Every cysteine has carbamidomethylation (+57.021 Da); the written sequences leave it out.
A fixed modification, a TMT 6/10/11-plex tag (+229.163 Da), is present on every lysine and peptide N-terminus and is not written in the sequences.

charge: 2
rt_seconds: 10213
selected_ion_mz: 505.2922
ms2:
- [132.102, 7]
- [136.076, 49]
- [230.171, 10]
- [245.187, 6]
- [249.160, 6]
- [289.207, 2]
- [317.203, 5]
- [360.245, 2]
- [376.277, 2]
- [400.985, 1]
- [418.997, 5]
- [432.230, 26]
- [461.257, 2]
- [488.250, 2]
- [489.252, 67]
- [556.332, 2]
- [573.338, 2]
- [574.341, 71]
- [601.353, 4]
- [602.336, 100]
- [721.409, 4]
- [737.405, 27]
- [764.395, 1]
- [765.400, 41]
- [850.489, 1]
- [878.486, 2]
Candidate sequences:
1. SDGIYII	0.65
2. SDGLYLL	0.35
Measured neutral mass: 1008.570 Da
Identified fragments (top candidate): 132.102: y1, 136.076: immonium Y, 230.171: tag ion, 245.187: y2, 289.207: a1, 317.203: b1, 432.230: b2, 461.257: a3, 489.252: b3, 574.341: a4, 602.336: b4, 737.405: a5, 765.400: b5, 850.489: a6, 878.486: b6

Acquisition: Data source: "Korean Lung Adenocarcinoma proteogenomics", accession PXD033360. Sample source (organism): Homo sapiens. Experimental condition: material: lung tissue; clinical group: never-smoker lung adenocarcinoma without EGFR or ALK alteration; extract: tryptic peptides, high-pH reversed-phase fraction, global proteome; fraction: 10. The enzyme used for digestion was trypsin. Data were collected with HCD fragmentation on Q Exactive.